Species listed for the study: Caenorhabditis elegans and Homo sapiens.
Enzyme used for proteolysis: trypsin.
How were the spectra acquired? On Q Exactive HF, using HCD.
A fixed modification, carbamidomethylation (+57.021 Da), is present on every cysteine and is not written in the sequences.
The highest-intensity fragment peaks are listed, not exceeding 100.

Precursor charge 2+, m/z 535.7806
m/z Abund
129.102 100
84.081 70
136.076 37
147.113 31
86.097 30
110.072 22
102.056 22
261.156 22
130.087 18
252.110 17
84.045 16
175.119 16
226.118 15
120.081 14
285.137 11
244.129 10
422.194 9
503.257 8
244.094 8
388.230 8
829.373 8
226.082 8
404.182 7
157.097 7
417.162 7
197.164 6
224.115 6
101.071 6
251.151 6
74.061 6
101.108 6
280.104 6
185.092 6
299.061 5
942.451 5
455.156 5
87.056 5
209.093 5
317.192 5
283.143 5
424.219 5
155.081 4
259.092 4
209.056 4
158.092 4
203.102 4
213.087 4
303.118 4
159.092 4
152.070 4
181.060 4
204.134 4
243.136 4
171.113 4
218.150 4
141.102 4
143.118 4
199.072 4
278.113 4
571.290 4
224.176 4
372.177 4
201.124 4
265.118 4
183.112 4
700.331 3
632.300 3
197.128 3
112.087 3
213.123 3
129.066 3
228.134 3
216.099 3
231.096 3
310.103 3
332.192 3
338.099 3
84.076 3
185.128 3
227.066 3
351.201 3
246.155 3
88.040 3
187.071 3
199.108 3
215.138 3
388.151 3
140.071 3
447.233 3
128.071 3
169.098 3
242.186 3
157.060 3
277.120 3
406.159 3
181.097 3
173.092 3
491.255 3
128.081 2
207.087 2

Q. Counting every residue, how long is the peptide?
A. 8 residues in total.

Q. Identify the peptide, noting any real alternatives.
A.
* KLEEFYNK | 0.99

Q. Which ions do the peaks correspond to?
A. immonium E-H2O 84.045, immonium K-NH3 84.081, immonium L/I 86.097, immonium N 87.056, a1 101.108, immonium E 102.056, immonium F 120.081, y1-H2O 129.102, y1-NH3 130.087, immonium Y 136.076, y1 147.113, b2-H2O 224.176, b2 242.186, y2-NH3 244.129, y2 261.156, internal LEE 372.177, internal EEF-H2O 388.151, internal EEF 406.159, y3 424.219, y4 571.290, y5 700.331, y6 829.373, y7 942.451

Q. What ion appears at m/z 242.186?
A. The ion at m/z 242.186 is b2, corresponding to the first 2 residues (KL), charge 1+.

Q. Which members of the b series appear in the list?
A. b2.

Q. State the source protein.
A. Glutathione S-transferase 4 (gst-4, Q21355, Caenorhabditis elegans), residues 181 to 188.

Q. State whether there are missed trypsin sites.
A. Yes; the enzyme missed 1, after K1.